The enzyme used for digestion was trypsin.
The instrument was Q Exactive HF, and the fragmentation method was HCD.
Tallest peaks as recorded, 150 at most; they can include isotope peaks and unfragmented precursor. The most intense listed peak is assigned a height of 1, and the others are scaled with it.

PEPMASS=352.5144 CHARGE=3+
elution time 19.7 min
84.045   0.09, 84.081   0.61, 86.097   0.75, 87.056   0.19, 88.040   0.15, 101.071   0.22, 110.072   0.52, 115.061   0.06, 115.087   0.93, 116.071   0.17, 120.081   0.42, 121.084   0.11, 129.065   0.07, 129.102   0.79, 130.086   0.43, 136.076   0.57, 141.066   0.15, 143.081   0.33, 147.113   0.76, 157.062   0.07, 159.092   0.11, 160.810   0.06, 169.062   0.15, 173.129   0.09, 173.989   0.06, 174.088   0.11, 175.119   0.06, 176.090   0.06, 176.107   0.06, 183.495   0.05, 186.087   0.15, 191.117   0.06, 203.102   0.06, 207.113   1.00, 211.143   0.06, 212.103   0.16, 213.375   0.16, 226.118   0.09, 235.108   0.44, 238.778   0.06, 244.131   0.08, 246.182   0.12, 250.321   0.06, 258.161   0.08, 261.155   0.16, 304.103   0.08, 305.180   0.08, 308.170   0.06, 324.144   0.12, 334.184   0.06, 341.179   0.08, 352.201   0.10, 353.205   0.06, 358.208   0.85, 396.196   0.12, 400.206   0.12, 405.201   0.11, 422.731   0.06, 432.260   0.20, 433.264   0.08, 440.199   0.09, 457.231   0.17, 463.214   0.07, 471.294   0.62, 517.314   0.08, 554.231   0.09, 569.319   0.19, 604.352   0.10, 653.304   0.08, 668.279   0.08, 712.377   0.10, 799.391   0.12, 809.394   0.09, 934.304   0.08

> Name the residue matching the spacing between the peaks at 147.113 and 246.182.
The peaks are 99.069 apart, matching valine (V) with residue mass 99.068.

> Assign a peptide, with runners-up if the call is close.
#1 AANSE[Methyl]HWVK - strong, 90%

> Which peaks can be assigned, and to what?
84.081 = imm K-NH3, 87.056 = imm N, 110.072 = imm H, 115.087 = a2, 129.102 = y1-H2O, 130.086 = y1-NH3, 143.081 = b2, 147.113 = y1, 159.092 = imm W, 246.182 = y2, 400.206 = y6++, 432.260 = y3, 433.264 = y3 isotope, 457.231 = y7++, 569.319 = y4, 712.377 = y5

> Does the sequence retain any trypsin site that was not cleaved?
No.